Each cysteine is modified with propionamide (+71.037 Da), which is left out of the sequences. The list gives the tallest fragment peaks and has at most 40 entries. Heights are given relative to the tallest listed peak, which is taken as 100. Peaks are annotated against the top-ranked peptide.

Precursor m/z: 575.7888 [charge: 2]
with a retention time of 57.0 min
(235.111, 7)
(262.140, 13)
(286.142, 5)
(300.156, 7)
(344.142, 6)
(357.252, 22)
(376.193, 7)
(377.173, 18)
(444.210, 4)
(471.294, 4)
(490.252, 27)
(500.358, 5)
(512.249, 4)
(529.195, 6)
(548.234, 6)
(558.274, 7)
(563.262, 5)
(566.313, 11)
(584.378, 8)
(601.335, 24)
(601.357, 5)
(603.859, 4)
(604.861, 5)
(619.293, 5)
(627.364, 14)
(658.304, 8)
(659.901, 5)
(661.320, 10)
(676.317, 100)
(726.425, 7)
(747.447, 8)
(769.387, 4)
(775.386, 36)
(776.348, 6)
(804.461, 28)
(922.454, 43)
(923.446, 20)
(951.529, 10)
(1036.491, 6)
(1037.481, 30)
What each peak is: 262.140 (y_2) | 286.142 (internal VGE) | 300.156 (internal GEL) | 490.252 (y_4) | 619.293 (y_5) | 658.304 (y_6-H2O) | 661.320 (b_6) | 676.317 (y_6) | 775.386 (y_7) | 922.454 (y_8) | 1037.481 (y_9)
Interpretation: IDFVGELN[Deamidated]DK, probability 99%
Mods: deamidation on N8
Elemental formula: C51H79N11O19
Calculated mass: 1149.5554 Da
Mass error: +6.7 ppm
Cleavages seen: 7 of 9
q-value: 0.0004

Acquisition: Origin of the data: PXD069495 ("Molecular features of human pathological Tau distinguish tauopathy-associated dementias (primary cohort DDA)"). Source organism: Homo sapiens. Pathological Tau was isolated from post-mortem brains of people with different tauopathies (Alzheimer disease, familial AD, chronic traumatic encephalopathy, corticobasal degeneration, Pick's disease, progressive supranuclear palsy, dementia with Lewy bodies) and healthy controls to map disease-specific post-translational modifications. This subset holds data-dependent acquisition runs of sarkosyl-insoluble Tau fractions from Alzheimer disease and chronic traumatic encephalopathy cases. Digestion enzyme: trypsin. Analysis was carried out on timsTOF Pro.